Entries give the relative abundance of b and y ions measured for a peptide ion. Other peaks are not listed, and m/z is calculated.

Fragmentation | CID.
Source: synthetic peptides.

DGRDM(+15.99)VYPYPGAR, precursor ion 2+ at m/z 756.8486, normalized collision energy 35
329.157, 0.02 <b3>; 400.230, 0.05 <y4>; 444.184, 0.07 <b4>
591.219, 0.02 <b5>; 660.346, 0.09 <y6>; 690.288, 0.04 <b6>
699.335, 1.00 <y12^2+>; 823.410, 0.05 <y7>; 853.351, 0.04 <b7>
922.478, 0.02 <y8>; 1069.514, 0.05 <y9>; 1113.467, 0.06 <b9>
1184.541, 0.02 <y10>; 1338.578, 0.02 <b12>

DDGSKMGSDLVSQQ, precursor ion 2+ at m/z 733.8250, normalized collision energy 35
231.061, 0.02 <b2>; 275.135, 0.05 <y2>; 288.083, 0.01 <b3>
346.139, 0.02 <b7^2+>; 362.167, 0.32 <y3>; 375.115, 0.08 <b4>
447.169, 0.01 <b9^2+>; 461.235, 0.13 <y4>; 503.210, 0.21 <b5>
546.771, 0.07 <y10^2+>; 553.245, 0.06 <b11^2+>; 574.320, 0.16 <y5>
590.287, 0.08 <y11^2+>; 596.761, 0.04 <b12^2+>; 618.798, 0.33 <y12^2+>
634.250, 0.18 <b6>; 660.790, 0.69 <b13^2+>; 676.312, 0.41 <y13^2+>
689.346, 0.12 <y6>; 691.272, 0.13 <b7>; 776.378, 0.07 <y7>
778.304, 0.07 <b8>; 833.400, 0.12 <y8>; 893.331, 0.10 <b9>
964.440, 0.17 <y9>; 1006.415, 0.21 <b10>; 1092.535, 0.13 <y10>
1105.483, 1.00 <b11>; 1192.515, 0.13 <b12>; 1320.574, 0.29 <b13>

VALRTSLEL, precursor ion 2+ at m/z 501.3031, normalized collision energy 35
171.113, 0.03 <b2>; 261.145, 0.05 <y2>; 284.197, 0.01 <b3>
371.235, 0.04 <b7^2+>; 374.229, 0.02 <y3>; 416.250, 0.01 <y7^2+>
435.756, 1.00 <b8^2+>; 440.298, 0.04 <b4>; 451.769, 0.01 <y8^2+>
461.261, 0.02 <y4>; 541.346, 0.04 <b5>; 562.308, 0.03 <y5>
628.378, 0.05 <b6>; 718.409, 0.03 <y6>; 741.462, 0.24 <b7>
831.493, 0.10 <y7>; 870.504, 0.39 <b8>; 902.531, 0.02 <y8>

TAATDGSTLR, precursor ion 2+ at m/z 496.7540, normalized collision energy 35
173.092, 0.34 <b2>; 175.119, 0.26 <y1>; 244.129, 0.22 <b3>
288.203, 0.05 <y2>; 324.669, 0.01 <y6^2+>; 345.177, 0.16 <b4>
375.193, 0.03 <y7^2+>; 389.251, 0.18 <y3>; 410.712, 0.34 <y8^2+>
446.230, 0.03 <y9^2+>; 460.204, 0.23 <b5>; 476.283, 0.26 <y4>
517.225, 0.01 <b6>; 533.304, 0.37 <y5>; 604.257, 0.04 <b7>
648.331, 0.45 <y6>; 705.305, 0.01 <b8>; 749.379, 0.55 <y7>
818.389, 0.04 <b9>; 820.416, 1.00 <y8>

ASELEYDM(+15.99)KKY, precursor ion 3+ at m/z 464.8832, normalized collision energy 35
159.076, 0.09 <b2>; 182.081, 0.07 <y1>; 288.119, 0.03 <b3>
293.157, 0.06 <y4^2+>; 310.176, 0.01 <y2>; 350.670, 0.02 <y5^2+>
401.203, 0.02 <b4>; 432.202, 0.13 <y6^2+>; 438.271, 0.07 <y3>
496.723, 0.16 <y7^2+>; 553.265, 0.38 <y8^2+>; 585.307, 0.03 <y4>
606.284, 0.03 <b10^2+>; 617.787, 1.00 <y9^2+>; 661.303, 0.37 <y10^2+>

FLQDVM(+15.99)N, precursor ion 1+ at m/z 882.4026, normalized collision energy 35
261.160, 0.01 <b2>; 280.096, 0.09 <y2>; 379.165, 0.10 <y3>
389.218, 0.08 <b3>; 494.192, 0.12 <y4>; 504.245, 0.25 <b4>
603.314, 1.00 <b5>; 622.250, 0.53 <y5>; 735.334, 0.02 <y6>
750.349, 0.83 <b6>

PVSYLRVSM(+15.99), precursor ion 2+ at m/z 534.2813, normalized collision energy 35
166.053, 0.04 <y1>; 197.128, 0.19 <b2>; 253.085, 0.05 <y2>
284.160, 0.07 <b3>; 352.154, 0.02 <y3>; 447.224, 0.04 <b4>
451.758, 0.03 <b8^2+>; 485.755, 0.02 <y8^2+>; 508.255, 0.12 <y4>
560.308, 0.03 <b5>; 621.339, 0.15 <y5>; 716.409, 0.05 <b6>
784.402, 0.13 <y6>; 815.477, 0.08 <b7>; 871.434, 1.00 <y7>
902.509, 0.09 <b8>; 970.503, 0.06 <y8>

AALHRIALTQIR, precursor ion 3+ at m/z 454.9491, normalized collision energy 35
331.708, 0.12 <b6^2+>; 367.227, 0.29 <b7^2+>; 407.761, 1.00 <y7^2+>
416.262, 0.12 <y3>; 423.769, 0.24 <b8^2+>; 485.811, 0.24 <y8^2+>
517.309, 0.24 <y4>; 554.341, 0.65 <y9^2+>; 610.883, 0.65 <y10^2+>
630.393, 0.18 <y5>; 646.401, 0.12 <y11^2+>; 701.430, 0.12 <y6>

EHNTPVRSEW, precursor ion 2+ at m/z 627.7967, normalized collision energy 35
205.097, 0.12 <y1>; 267.109, 0.23 <b2>; 381.152, 0.15 <b3>
417.714, 0.08 <b7^2+>; 421.172, 0.04 <y3>; 482.199, 0.19 <b4>
525.752, 0.46 <b9^2+>; 563.275, 0.15 <y9^2+>; 577.273, 0.19 <y4>
579.252, 0.08 <b5>; 676.341, 0.04 <y5>; 773.394, 1.00 <y6>
834.422, 0.08 <b7>; 874.442, 0.31 <y7>; 988.485, 0.50 <y8>
1050.496, 0.08 <b9>

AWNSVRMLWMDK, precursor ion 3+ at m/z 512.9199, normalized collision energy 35
258.124, 0.13 <b2>; 357.688, 0.02 <b6^2+>; 372.167, 0.01 <b3>
423.208, 0.02 <b7^2+>; 459.199, 0.01 <b4>; 479.750, 0.05 <b8^2+>
490.246, 0.03 <y7^2+>; 539.780, 0.04 <y8^2+>; 579.260, 0.05 <y4>
583.296, 0.11 <y9^2+>; 638.310, 0.02 <b10^2+>; 640.318, 1.00 <y10^2+>
692.344, 0.01 <y5>; 733.358, 0.08 <y11^2+>

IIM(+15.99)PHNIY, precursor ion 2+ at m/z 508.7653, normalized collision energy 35
182.081, 0.13 <y1>; 227.175, 0.40 <b2>; 295.165, 0.06 <y2>
361.686, 0.14 <b6^2+>; 374.211, 0.63 <b3>; 395.681, 0.21 <y6^2+>
409.208, 0.15 <y3>; 418.228, 0.78 <b7^2+>; 452.223, 0.22 <y7^2+>
546.267, 0.14 <y4>; 608.323, 0.03 <b5>; 643.320, 0.93 <y5>
722.365, 0.15 <b6>; 790.355, 1.00 <y6>; 835.449, 0.34 <b7>
903.439, 0.06 <y7>